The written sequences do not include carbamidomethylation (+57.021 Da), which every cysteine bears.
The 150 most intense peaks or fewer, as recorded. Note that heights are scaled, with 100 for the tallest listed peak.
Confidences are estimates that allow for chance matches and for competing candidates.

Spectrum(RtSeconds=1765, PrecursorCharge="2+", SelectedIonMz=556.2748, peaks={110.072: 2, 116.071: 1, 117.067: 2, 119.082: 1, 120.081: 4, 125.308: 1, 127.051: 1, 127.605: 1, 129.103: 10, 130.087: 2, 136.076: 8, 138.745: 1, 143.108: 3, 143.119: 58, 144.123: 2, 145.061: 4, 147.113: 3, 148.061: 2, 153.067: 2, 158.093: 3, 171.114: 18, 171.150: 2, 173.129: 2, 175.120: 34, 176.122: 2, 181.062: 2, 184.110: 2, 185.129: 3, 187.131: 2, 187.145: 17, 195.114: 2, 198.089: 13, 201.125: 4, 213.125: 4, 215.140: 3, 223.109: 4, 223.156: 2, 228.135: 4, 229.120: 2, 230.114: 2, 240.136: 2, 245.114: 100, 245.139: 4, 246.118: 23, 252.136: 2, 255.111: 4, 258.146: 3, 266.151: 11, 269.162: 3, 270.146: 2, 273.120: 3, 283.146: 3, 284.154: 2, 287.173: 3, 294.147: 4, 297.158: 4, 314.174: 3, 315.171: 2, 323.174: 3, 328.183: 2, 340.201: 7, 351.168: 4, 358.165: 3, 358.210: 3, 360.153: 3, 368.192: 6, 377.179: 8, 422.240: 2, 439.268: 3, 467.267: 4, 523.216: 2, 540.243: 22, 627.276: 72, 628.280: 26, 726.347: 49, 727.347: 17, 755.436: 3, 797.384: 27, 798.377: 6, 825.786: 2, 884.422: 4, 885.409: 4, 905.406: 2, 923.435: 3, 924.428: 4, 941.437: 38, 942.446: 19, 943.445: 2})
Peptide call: GLGSAVSYSDR (almost certain, 99%)
PTMs: none | Molecular formula: C46H74N14O18 | Monoisotopic mass: 1110.5306 Da | Error: +4.0 ppm | Bonds covered: 8 of 10 | Source protein: Chorion-specific transcription factor GCMb (GCM2, O75603) | Position in protein: 484-494 | Residues whose order the peaks leave open: G1-L2, S9-D10
Fragment ions: 175.120 y1 | 377.179 y3 | 540.243 y4 | 627.276 y5 | 726.347 y6 | 797.384 y7 | 884.422 y8 | 941.437 y9 | 171.114 b2 | 228.135 b3 | 315.171 b4 | 158.093 y1-NH3 | 273.120 y2-NH3 | 360.153 y3-NH3 | 523.216 y4-NH3 | 923.435 y9-H2O | 297.158 b4-H2O | 368.192 b5-H2O | 467.267 b6-H2O | 143.119 a2 | 287.173 a4 | 117.067 internal GS-CO | 127.051 internal GS-H2O | 145.061 internal GS | 240.136 internal LGS-H2O | 258.146 internal LGS | 136.076 Y immonium | 144.123 a2+i | 176.122 y1+i | 628.280 y5+i | 727.347 y6+i | 942.446 y9+i | 943.445 y9+2i

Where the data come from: Organism: Homo sapiens. Method used for fragmentation: HCD.